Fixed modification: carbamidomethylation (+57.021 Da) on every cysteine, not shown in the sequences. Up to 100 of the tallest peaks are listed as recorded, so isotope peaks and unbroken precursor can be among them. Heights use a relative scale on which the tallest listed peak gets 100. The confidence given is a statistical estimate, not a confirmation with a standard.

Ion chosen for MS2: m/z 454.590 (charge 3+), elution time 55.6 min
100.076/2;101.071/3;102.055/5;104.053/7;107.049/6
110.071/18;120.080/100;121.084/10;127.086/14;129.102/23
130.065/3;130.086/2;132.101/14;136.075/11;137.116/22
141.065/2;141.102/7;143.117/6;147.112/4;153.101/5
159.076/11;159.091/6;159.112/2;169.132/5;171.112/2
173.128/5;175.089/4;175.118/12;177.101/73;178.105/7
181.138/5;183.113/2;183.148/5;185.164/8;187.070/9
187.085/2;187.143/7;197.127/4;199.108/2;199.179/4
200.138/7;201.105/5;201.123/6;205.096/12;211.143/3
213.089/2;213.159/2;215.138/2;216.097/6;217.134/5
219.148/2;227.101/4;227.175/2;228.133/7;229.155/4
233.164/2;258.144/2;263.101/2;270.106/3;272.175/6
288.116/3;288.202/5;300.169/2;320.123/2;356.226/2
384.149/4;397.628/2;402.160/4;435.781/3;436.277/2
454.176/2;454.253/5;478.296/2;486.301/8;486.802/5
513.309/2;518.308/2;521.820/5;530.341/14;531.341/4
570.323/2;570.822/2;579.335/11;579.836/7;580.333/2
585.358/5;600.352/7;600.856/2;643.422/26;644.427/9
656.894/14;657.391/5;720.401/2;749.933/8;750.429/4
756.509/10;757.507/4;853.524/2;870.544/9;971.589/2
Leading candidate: GFDATNILNKLR, 0.99
Chemical formula: C60H100N18O18 | Share of listed intensity explained: 56% | Cleavages seen: 9 of 11 | Source protein: T-complex protein 1 subunit eta (CCT7, Q99832) | Residues: 454-465 | Order not fixed by the main ion series: G1-F2, N9-K10
Matched peaks: 120.080 is imm F | 121.084 is imm F isotope | 159.076 is internal-DA-CO | 175.118 is y1 | 177.101 is a2 | 178.105 is a2 isotope | 187.070 is internal-DA | 187.085 is b2-H2O | 199.179 is internal-IL-CO | 200.138 is y3-NH3++ | 205.096 is b2 | 216.097 is internal-TN | 227.175 is internal-IL | 228.133 is internal-NI | 263.101 is internal-FD | 270.106 is internal-DAT-H2O | 288.116 is internal-DAT | 288.202 is y2 | 320.123 is b3 | 356.226 is internal-LNK | 402.160 is internal-DATN | 435.781 is y7++ | 486.301 is y8++ | 486.802 is y8++ isotope | 513.309 is y4-NH3 | 521.820 is y9++ | 530.341 is y4 | 531.341 is y4 isotope | 570.323 is y10-H2O++ | 570.822 is y10-H2O++ isotope | 579.335 is y10++ | 579.836 is y10++ isotope | 580.333 is y10++ 2nd isotope | 643.422 is y5 | 644.427 is y5 isotope | 756.509 is y6 | 757.507 is y6 isotope | 853.524 is y7-NH3 | 870.544 is y7 | 971.589 is y8

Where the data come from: The sample analysed here came from Homo sapiens. Sample conditions: material: cell lysate; method: SILAC, Q Exactive; silac pair: MCF-10A vs MCF-7. Fragmentation used: HCD.